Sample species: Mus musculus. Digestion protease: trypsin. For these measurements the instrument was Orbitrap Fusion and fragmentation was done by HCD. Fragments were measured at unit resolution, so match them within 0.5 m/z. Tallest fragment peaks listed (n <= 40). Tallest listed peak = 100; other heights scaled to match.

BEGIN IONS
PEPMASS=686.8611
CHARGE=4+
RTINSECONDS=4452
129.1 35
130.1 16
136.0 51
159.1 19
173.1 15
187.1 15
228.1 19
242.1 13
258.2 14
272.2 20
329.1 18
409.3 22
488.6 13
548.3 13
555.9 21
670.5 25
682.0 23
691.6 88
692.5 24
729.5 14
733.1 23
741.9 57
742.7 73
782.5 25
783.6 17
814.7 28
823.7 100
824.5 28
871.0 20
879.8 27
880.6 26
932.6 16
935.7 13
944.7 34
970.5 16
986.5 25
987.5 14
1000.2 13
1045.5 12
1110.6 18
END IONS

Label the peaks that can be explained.
823.7 y15(2+), 691.6 y13(2+), 741.9 y14(2+), 136.0 immonium Y, 944.7 y17(2+), 879.8 y16(2+), 986.5 b9, 782.5 y7, 733.1 y14-18(2+), 409.3 y3, 555.9 y10(2+), 871.0 y16-18(2+), 272.2 y2, 228.1 b2, 329.1 b3, 1110.6 y10, 729.5 b7, 987.5 b9 isotope, 935.7 y17-18(2+)

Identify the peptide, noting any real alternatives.
LNTSEALQELYTGTISQISSAKHPR - very strong, 99%